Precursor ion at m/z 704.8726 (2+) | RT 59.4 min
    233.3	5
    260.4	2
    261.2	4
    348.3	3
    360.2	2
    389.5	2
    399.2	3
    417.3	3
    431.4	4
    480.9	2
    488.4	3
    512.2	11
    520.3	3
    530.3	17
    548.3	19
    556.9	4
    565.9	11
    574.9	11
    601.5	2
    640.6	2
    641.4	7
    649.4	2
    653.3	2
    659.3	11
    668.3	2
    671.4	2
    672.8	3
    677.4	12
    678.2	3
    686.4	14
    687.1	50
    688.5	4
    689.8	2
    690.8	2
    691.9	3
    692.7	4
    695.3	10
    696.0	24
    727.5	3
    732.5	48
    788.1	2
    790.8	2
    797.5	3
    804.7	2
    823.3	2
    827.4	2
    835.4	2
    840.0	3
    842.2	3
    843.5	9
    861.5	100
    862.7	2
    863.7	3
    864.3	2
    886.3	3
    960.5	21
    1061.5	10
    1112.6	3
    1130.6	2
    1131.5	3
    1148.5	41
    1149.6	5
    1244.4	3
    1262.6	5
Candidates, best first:
1. FLSTVEPM[+15.9949]DILK (confidence 0.99)
Modifications: oxidation on M8 | Elemental formula: C64H105N13O20S | Theoretical neutral mass: 1407.7320 Da | Precursor neutral mass: 1407.731 Da
Fragment matches: 233.3 a2, 261.2 b2, 348.3 b3, 488.4 y4, 520.3 a5, 530.3 b5-H2O, 548.3 b5, 565.9 y10-H2O 2+, 574.9 y10 2+, 649.4 a6, 659.3 b6-H2O, 677.4 b6, 696.0 precursor-H2O 2+, 732.5 y6, 843.5 y7-H2O, 861.5 y7, 960.5 y8, 1061.5 y9, 1130.6 y10-H2O, 1148.5 y10, 1149.6 b10, 1262.6 b11

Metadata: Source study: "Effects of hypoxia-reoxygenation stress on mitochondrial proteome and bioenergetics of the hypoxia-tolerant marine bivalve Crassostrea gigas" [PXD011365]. Species sampled: Magallana gigas. For digestion, trypsin was used. Fragmentation technique: CID. Expect fragment mass errors of up to 0.5 m/z.